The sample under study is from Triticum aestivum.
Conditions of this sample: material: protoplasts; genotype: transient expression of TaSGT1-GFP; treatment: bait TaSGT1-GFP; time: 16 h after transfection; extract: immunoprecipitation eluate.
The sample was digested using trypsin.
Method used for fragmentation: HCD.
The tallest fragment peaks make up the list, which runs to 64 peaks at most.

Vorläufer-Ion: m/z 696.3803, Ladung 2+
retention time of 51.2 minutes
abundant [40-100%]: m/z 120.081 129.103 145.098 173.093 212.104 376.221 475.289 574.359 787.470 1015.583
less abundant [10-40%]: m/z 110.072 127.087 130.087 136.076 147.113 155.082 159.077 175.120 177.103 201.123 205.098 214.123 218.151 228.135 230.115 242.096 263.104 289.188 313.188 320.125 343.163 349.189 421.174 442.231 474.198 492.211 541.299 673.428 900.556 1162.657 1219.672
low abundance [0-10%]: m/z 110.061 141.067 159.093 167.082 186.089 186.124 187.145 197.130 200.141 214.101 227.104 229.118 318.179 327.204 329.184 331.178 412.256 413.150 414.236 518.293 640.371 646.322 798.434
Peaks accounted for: imm(F) at 120.081, y1-H2O at 129.103, y1-NH3 at 130.087, internal-TG-H2O at 141.067, a2 at 145.098, y1 at 147.113, b2-H2O at 155.082, internal-TG at 159.077, b2 at 173.093, internal-GF-CO at 177.103, y2-H2O at 200.141, y2-NH3 at 201.123, internal-GF at 205.098, b3-H2O at 212.104, y2 at 218.151, internal-IN at 228.135, internal-DI at 229.118, b3 at 230.115, internal-FD at 263.104, y3 at 289.188, internal-NVV at 313.188, internal-GFD at 320.125, internal-INV at 327.204, internal-VSAA at 329.184, internal-DIN at 343.163, y4 at 376.221, internal-NVVV at 412.256, internal-TGFD at 421.174, internal-DINV at 442.231, b5-H2O at 474.198, y5 at 475.289, b5 at 492.211, y6 at 574.359, y7 at 673.428, y8 at 787.470, y9 at 900.556, y10 at 1015.583, y11 at 1162.657, y12 at 1219.672
Top hit: ATGFDINVVVSAAK
Confidence in the match: very strong
Also possible: -
Modified residues: none
Chemical formula: C62H102N16O20
Error: +0.3 ppm
Intensity explained: 80%
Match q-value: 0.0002
Neutral mass: 1390.746 Da
Order not fixed by the main ion series: A1-T2